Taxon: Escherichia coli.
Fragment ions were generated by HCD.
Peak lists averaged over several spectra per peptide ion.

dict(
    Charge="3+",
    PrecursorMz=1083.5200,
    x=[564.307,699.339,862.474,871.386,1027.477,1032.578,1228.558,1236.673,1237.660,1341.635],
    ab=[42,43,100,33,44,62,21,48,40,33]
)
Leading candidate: DALRQN[Deamidated]GDGVGGSITYDYEGFGIGGAISSSKR
Assignment confidence: 90%
Mods: deamidation on N6; Elemental formula: C138H214N40O51; Theoretical neutral mass: 3247.5382 Da; Matched intensity: 100%; Backbone bonds with an ion: 9 of 31
Peak identities: y5 564.307, b6 699.339, y9 862.474, b8 871.386, b10 1027.477, y11 1032.578, b13 1228.558, y13 1236.673, y13 iso1 1237.660, b14 1341.635